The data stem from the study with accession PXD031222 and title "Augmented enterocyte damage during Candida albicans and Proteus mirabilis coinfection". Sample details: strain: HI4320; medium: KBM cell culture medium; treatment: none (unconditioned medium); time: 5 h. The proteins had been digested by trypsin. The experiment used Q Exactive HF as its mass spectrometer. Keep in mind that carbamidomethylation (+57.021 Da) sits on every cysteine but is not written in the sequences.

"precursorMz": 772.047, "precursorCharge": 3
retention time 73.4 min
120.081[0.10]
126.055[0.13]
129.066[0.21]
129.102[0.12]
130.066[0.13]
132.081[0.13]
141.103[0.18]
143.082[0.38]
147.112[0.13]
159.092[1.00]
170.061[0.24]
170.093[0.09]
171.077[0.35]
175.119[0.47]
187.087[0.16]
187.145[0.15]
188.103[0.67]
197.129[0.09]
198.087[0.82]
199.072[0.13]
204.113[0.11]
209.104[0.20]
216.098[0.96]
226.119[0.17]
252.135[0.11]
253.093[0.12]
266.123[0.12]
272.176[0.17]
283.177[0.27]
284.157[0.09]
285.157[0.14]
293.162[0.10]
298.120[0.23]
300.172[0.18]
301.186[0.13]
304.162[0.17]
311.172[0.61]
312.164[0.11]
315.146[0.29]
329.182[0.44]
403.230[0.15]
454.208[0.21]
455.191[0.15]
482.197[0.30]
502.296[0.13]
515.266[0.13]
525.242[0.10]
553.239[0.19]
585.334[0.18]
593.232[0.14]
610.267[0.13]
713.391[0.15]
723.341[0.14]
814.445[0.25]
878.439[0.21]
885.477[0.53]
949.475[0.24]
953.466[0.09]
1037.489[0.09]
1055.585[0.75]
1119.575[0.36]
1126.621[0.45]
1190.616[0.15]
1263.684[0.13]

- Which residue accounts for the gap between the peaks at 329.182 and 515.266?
  The match is tryptophan (W): gap 186.084, residue mass 186.079.

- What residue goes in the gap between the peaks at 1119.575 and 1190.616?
  Here the gap is 71.041, a match for alanine (A) with its residue mass of 71.037.

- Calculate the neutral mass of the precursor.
  Multiplying (m/z − 1.00728) by 3 gives a neutral mass of 2313.119 Da.

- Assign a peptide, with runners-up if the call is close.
  NTLWQAGTDHAGIATQM(ox)VVER, probability 0.99

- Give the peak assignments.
  129.066 internal AG; 159.092 imm W; 175.119 y1; 188.103 a2; 198.087 b2-H2O; 199.072 b2-NH3; 209.104 internal HA; 216.098 b2; 253.093 internal DH; 266.123 internal HAG; 272.176 internal LW-CO; 300.172 internal LW; 301.186 a3; 304.162 y2; 311.172 b3-H2O; 315.146 internal WQ; 329.182 b3; 403.230 y3; 502.296 y4; 515.266 b4; 585.334 y5-CH4SO; 713.391 y6-CH4SO; 814.445 y7-CH4SO; 878.439 y7; 885.477 y8-CH4SO; 949.475 y8; 1055.585 y10-CH4SO; 1119.575 y10; 1126.621 y11-CH4SO; 1190.616 y11; 1263.684 y12-CH4SO

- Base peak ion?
  The peak at m/z 159.092 is imm W: the immonium ion of tryptophan.

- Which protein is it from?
  Valine--tRNA ligase (valS, B4F2M9, Proteus mirabilis), residues 83 to 103.

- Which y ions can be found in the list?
  y1, y2, y3, y4, y7, y8, y10 and y11.

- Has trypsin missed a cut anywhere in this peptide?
  Zero.